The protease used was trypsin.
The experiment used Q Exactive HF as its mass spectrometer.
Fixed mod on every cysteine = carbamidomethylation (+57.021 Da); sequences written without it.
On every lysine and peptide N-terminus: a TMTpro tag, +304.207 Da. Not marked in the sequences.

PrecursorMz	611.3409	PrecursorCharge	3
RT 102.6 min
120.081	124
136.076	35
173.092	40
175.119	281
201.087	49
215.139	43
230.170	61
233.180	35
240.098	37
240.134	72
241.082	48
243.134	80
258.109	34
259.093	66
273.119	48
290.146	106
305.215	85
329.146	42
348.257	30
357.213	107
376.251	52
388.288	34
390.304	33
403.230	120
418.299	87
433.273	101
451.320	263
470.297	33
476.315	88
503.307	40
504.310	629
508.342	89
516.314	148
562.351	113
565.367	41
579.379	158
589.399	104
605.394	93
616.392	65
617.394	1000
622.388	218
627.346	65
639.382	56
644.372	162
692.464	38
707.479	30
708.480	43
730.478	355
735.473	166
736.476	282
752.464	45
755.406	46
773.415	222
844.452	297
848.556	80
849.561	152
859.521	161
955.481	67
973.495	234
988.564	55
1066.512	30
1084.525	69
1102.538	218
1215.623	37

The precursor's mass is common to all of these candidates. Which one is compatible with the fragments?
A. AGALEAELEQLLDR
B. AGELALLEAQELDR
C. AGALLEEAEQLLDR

Answer C: AGALLEEAEQLLDR. Matches (b and y ions) = 11 for A, 7 for B and 17 for C.

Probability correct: 99%
Ion assignments: {"y1": 175.119, "y2": 290.146, "y3": 403.230, "y4": 516.314, "y5": 644.372, "y6": 773.415, "y7": 844.452, "y8": 973.495, "y9": 1102.538, "y10": 1215.623, "b1": 376.251, "b2": 433.273, "b3": 504.310, "b4": 617.394, "b5": 730.478, "b6": 859.521, "b7": 988.564, "y2-NH3": 273.119, "y5-NH3": 627.346, "y6-H2O": 755.406, "y8-H2O": 955.481, "y9-H2O": 1084.525, "a1": 348.257, "a3": 476.315, "a4": 589.399, "int(EA-CO)": 173.092, "int(EA)": 201.087, "int(LE-CO)": 215.139, "int(EQ-H2O)": 240.098, "int(EE-H2O)": 241.082, "int(LE)": 243.134, "int(EQ)": 258.109, "int(EE)": 259.093, "int(AEQ)": 329.146, "intact tag": 305.215}